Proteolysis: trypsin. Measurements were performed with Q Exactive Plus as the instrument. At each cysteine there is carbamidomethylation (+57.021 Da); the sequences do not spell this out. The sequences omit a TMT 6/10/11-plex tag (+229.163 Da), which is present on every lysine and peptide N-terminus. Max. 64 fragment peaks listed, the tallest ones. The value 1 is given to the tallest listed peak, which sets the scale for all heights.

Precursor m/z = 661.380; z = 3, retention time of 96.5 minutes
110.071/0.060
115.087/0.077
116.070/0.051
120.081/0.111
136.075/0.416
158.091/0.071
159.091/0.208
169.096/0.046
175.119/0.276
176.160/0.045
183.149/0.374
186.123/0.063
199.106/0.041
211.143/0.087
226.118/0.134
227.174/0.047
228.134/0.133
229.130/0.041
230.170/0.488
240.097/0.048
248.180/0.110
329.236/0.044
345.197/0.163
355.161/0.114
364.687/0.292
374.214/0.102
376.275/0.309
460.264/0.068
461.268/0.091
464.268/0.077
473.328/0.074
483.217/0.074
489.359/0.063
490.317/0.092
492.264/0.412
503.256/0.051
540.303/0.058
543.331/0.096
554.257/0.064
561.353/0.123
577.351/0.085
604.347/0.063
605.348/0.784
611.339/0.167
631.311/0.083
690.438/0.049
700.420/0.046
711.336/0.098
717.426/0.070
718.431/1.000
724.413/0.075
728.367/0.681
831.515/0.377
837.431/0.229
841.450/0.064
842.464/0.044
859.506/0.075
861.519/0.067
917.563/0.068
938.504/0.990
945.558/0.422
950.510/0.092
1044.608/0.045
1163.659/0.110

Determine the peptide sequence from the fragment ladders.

The precursor at m/z 661.380 with charge 3+ has a neutral mass of 1981.118 Da.

y ions, from the C-terminus, starting at water plus a proton (19.018):
y1 175.119: +156.101 = R
y3 374.214: +199.095 = a gap, perhaps A + Q
y4 503.256: +129.042 = E
y5 631.311: +128.055 = Q
y6 728.367: +97.056 = P
y7 841.450: +113.083 = L/I
y8 938.504: +97.054 = P
Remaining mass between the last y ion and MH+: 1043.62 = residues not identified by this step

Starting from a proton (1.007), the b series reads from the N-terminus:
b1 345.197: +344.190 = D with the terminal +229.16
b2 492.264: +147.067 = F
b3 605.348: +113.084 = L/I
b4 718.431: +113.083 = L/I
b5 831.515: +113.084 = L/I
b6 945.558: +114.043 = N

The complement of y 938.504 lies 99.07 from b 945.558: V

From these steps alone: DFLLLNVPLPQE{199.095}R. I and L are not distinguished.

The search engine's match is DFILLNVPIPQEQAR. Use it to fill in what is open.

199.095 = QA (calculated 199.096)
Whole peptide: calculated 1981.120 Da, measured 1981.118.

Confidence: very high, 99%
Peak assignments: 120.081 imm. F, 158.091 y1-17, 175.119 y1, 183.149 PI-28 internal, 211.143 PI internal, 226.118 PQ internal, 227.174 IL internal, 228.134 LN internal, 229.130 y2-17, 230.170 whole tag, 345.197 b1, 355.161 PQE internal, 364.687 y6^2+, 374.214 y3, 464.268 a2, 483.217 PQEQ internal, 492.264 b2, 503.256 y4, 554.257 PQEQA internal, 577.351 a3, 605.348 b3, 631.311 y5, 690.438 a4, 700.420 b4-18, 711.336 y6-17, 718.431 b4, 728.367 y6, 831.515 b5, 841.450 y7, 917.563 a6, 938.504 y8, 945.558 b6